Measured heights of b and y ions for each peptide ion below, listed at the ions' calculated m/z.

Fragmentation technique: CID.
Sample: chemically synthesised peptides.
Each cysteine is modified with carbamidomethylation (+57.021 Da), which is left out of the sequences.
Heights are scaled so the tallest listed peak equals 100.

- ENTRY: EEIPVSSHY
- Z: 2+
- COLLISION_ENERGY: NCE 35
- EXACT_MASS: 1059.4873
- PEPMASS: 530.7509
"m/z","Rel. Int.","ion"
"182.081","1","y1"
"247.106","1","y4++"
"259.092","10","b2"
"296.640","1","y5++"
"319.140","1","y2"
"345.166","78","y6++"
"372.177","10","b3"
"401.708","7","y7++"
"406.172","7","y3"
"440.214","2","b8++"
"466.230","1","y8++"
"469.229","1","b4"
"493.204","29","y4"
"568.298","1","b5"
"592.273","4","y5"
"655.330","1","b6"
"689.325","100","y6"
"742.362","1","b7"
"802.409","6","y7"
"879.421","1","b8"
"931.452","1","y8"
$$$$

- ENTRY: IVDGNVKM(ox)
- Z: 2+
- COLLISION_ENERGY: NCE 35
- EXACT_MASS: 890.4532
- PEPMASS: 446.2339
"m/z","Rel. Int.","ion"
"166.053","2","y1"
"213.160","27","b2"
"254.133","1","y4++"
"294.148","2","y2"
"328.187","1","b3"
"340.158","1","y6++"
"363.711","1","b7++"
"385.208","1","b4"
"389.692","6","y7++"
"393.217","1","y3"
"499.251","1","b5"
"507.260","1","y4"
"564.281","2","y5"
"598.320","2","b6"
"679.308","100","y6"
"726.414","2","b7"
"778.376","4","y7"
$$$$

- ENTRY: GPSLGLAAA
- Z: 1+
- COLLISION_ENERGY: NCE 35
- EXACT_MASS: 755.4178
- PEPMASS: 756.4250
"m/z","Rel. Int.","ion"
"232.129","1","y3"
"242.114","2","b3"
"345.213","1","y4"
"355.198","4","b4"
"402.235","3","y5"
"412.219","5","b5"
"515.319","9","y6"
"525.303","22","b6"
"596.340","56","b7"
"602.351","1","y7"
"667.377","100","b8"
"699.404","1","y8"
$$$$

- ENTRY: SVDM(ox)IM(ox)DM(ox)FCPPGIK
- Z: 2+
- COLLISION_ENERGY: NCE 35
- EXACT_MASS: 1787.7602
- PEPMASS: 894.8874
"m/z","Rel. Int.","ion"
"260.197","1","y2"
"302.135","1","b3"
"317.218","2","y3"
"414.271","9","y4"
"449.170","3","b4"
"483.233","1","y8++"
"511.324","100","y5"
"562.254","6","b5"
"614.264","1","y10++"
"670.806","2","y11++"
"671.354","22","y6"
"709.290","5","b6"
"744.324","10","y12++"
"801.837","25","y13++"
"818.423","11","y7"
"824.316","5","b7"
"851.371","7","y14++"
"965.458","7","y8"
"971.352","4","b8"
"1080.485","14","y9"
"1118.420","7","b9"
"1227.521","19","y10"
"1278.451","55","b10"
"1340.605","6","y11"
"1375.504","3","b11"
"1472.557","1","b12"
"1487.640","1","y12"
"1529.578","1","b13"
"1602.667","1","y13"
"1642.662","8","b14"
$$$$